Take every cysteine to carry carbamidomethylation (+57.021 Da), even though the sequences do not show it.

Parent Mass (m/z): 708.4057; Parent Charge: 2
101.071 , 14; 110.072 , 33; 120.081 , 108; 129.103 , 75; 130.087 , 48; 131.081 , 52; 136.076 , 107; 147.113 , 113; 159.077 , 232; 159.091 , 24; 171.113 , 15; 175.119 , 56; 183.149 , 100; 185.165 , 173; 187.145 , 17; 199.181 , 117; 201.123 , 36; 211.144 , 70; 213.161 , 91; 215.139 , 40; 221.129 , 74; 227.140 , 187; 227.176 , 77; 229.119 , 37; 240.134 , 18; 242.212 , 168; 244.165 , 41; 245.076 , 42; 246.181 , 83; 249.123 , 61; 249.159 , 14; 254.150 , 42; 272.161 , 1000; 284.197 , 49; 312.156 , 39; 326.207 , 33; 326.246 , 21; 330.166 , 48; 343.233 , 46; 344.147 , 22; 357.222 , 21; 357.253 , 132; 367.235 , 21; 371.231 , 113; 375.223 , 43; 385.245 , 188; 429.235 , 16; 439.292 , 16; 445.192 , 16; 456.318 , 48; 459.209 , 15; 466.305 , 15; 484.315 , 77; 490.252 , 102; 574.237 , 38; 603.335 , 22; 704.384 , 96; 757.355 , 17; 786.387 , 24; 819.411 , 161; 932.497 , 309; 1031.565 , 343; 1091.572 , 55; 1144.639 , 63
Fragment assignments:
y1 147.11
y2 246.18
y3 375.22
y4 490.25
y5 603.34
y6 704.38
y7 819.41
y8 932.50
y9 1031.57
y10 1144.64
b2 159.08
b3 272.16
b4 385.25
b5 484.32
y1-H2O 129.10
y1-NH3 130.09
b3-H2O 254.15
b4-H2O 367.24
b5-H2O 466.31
a2 131.08
a3 244.17
a4 357.25
a5 456.32
int. GL 171.11
int. IV-CO 185.17
int. TI-CO 187.15
int. LI-CO 199.18
int. ID-CO 201.12
int. IV 213.16
int. TI 215.14
int. LI 227.18
int. ID 229.12
int. DE 245.08
int. GLI 284.20
int. IDT-H2O 312.16
int. LIV 326.25
int. IDT 330.17
int. DEV 344.15
int. VIDT 429.24
int. DTID 445.19
int. TIDE 459.21
Rank 1: TGLIVIDTIDEVK (99%)
Mods: none; Formula: C63H110N14O22; Theoretical neutral mass: 1414.7919 Da; Error: +3.5 ppm; Matched intensity: 75%; Cleavages seen: 11 of 12; Source protein: tRNA ligase (SMACR_07337, A0A8S8ZJL0); Protein positions: 392-404; Organism: Sordaria macrospora; Measured neutral mass: 1414.797 Da

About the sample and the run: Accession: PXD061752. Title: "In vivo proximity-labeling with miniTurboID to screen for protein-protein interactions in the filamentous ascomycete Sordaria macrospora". Sample source (organism): Sordaria macrospora. The sample: material: mycelium, biotin affinity-enriched proteins; medium: Biomalt maize medium. For digestion, trypsin was used. Instrument: Q Exactive HF. Processing: isotope clusters collapsed and converted to charge 1; other peaks left as measured.